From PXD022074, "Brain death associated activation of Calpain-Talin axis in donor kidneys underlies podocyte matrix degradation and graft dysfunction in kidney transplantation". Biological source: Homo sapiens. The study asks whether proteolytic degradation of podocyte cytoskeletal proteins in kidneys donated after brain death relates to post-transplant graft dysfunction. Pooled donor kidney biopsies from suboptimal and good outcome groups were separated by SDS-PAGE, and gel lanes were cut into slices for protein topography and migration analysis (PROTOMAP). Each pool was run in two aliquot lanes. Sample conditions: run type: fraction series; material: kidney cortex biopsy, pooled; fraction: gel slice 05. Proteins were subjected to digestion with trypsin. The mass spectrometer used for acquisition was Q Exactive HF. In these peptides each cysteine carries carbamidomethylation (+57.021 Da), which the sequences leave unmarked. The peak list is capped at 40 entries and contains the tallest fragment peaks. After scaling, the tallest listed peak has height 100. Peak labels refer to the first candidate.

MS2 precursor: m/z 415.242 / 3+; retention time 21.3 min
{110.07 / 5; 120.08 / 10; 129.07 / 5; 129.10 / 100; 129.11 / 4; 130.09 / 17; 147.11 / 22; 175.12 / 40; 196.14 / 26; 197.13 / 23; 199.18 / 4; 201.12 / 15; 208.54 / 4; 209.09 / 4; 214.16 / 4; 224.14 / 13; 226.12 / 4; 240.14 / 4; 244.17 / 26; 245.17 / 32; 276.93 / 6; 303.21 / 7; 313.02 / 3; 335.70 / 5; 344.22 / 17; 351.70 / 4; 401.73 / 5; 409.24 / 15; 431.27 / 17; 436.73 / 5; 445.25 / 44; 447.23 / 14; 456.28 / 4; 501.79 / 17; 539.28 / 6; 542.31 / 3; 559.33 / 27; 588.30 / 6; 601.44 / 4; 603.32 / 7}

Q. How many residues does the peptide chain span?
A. 10 amino acid residues.

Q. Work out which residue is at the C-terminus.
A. R, arginine.

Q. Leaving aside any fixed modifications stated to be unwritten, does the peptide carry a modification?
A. No.

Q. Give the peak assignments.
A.
ion	m/z
y7 2+	445.25
y1	175.12
y4	559.33
y5 2+	344.22
y3	431.27
y8 2+	501.79
precursor-H2O 3+	409.24
b2-H2O	224.14
y2	303.21
b5-H2O	539.28
y7-NH3 2+	436.73
y6 2+	401.73
y5-NH3 2+	335.70
a2	214.16
Imm-R	129.11

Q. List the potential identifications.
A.
#1 QLLSDKQQKR | 0.99

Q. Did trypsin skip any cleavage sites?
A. 2, on the C-terminal side of K6 and K9.

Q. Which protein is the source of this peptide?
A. Ras GTPase-activating-like protein IQGAP1 (IQGAP1, P46940), residues 349 to 358.

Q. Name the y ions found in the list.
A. y1, y2, y3, y4, y5, y6, y7 and y8.

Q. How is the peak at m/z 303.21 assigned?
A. It is y2 at m/z 303.21: the last 2 residues (KR), charge 1+.